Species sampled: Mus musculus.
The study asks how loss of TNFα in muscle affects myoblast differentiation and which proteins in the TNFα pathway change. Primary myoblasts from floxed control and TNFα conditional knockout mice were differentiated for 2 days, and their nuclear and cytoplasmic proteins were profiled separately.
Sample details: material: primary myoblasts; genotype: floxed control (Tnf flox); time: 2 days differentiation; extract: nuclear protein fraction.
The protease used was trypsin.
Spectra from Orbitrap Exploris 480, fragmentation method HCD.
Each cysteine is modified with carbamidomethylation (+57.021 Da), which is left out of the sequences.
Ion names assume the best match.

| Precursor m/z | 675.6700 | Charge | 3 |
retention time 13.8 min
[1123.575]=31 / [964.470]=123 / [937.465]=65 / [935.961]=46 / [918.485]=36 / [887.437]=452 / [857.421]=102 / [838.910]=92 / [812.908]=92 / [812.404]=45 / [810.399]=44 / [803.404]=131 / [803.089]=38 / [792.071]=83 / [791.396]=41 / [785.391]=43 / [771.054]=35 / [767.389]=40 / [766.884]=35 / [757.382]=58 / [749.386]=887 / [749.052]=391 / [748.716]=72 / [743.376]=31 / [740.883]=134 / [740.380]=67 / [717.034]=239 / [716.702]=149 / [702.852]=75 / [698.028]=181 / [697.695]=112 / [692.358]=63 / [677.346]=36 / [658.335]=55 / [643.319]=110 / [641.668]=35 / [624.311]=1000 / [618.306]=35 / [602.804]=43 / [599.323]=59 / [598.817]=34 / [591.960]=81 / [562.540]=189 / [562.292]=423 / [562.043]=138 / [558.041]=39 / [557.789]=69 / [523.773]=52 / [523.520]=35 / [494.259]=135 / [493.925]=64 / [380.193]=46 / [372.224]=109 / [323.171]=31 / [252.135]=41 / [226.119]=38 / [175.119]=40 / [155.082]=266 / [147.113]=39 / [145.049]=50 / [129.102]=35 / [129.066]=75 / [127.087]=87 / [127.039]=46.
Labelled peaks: a2 (127.087), b2 (155.082), y1 (175.119), b3 (252.135), y12-NH3^2 (557.789), y19^3 (591.960), y20^3 (624.311), y21^3 (643.319), y15^2 (702.852), y16^2 (766.884), y16^2+i (767.389), y17^2 (810.399), y18^2 (838.910), y19^2 (887.437), y10 (918.485), y20^2 (935.961), y21^2 (964.470)
First choice: PGPPGSQGESGRPGPPGPSGPR - probable, 90%
Formula: C85H133N29O29
Calculated monoisotopic mass: 2023.9824 Da
Error: +2.8 ppm
Bonds covered: 9 of 21
From protein: Collagen alpha-1(III) chain (Col3a1, P08121)
Residues: 550-571
Species: Mus musculus
Neutral mass: 2023.988 Da
Order taken from the database: G8-R12, P13-P21